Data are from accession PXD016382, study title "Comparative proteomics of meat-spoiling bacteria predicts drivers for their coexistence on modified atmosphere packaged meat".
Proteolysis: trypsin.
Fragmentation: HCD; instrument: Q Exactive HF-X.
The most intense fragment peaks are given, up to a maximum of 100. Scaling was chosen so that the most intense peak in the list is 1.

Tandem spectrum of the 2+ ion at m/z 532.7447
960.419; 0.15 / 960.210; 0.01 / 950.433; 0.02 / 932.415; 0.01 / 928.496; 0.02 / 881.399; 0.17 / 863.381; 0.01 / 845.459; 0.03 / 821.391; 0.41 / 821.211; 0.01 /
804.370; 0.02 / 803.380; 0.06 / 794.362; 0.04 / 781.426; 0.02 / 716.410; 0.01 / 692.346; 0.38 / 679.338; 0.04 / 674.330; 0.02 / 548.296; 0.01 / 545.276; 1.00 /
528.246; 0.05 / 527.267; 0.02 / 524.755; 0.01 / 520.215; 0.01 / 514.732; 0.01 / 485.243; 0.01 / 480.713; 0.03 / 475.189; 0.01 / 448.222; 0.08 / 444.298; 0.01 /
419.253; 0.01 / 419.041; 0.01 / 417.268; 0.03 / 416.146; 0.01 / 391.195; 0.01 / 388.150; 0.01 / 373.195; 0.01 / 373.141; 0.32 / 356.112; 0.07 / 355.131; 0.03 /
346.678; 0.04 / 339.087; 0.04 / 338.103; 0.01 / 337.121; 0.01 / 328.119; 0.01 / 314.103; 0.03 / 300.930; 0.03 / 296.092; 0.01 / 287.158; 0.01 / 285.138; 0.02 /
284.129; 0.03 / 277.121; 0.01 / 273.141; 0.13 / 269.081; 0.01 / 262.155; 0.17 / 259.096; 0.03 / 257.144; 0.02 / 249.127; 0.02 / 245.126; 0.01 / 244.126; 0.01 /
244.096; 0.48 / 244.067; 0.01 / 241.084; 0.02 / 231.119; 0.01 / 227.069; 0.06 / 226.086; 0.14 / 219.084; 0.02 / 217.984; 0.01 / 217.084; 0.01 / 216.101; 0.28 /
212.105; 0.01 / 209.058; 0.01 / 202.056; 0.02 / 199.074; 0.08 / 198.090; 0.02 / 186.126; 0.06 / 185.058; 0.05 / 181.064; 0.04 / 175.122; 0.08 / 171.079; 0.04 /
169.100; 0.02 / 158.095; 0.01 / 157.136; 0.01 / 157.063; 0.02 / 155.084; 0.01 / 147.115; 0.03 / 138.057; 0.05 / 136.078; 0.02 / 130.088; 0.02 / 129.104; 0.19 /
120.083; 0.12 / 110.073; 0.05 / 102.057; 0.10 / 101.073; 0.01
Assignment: NEEFPGESR
Chance of being right: 0.99
Modifications: none; Theoretical neutral mass: 1063.4571 Da; Matched intensity: 72%; Bond coverage: 7 of 8; Measured neutral mass: 1063.475 Da
Assigned peaks: 545.276 is y5; 244.096 is b2; 821.391 is y7; 692.346 is y6; 373.141 is b3; 216.101 is a2; 262.155 is y2; 226.086 is b2-H2O; 273.141 is y5^2+; 120.083 is F immonium; 102.057 is E immonium; 448.222 is y4; 199.074 is internal ES-H2O; 175.122 is y1; 356.112 is b3-NH3; 227.069 is b2-NH3; 803.380 is y7-H2O; 528.246 is y5-NH3; 346.678 is y6^2+; 355.131 is b3-H2O; 284.129 is internal PGE; 259.096 is internal EE; 804.370 is y7-NH3; 527.267 is y5-H2O; 674.330 is y6-H2O; 241.084 is internal EE-H2O; 950.433 is y8; 249.127 is internal EF-CO; 277.121 is internal EF; 520.215 is b4; 217.084 is internal ES; 245.126 is y2-NH3; 155.084 is internal PG; 158.095 is y1-NH3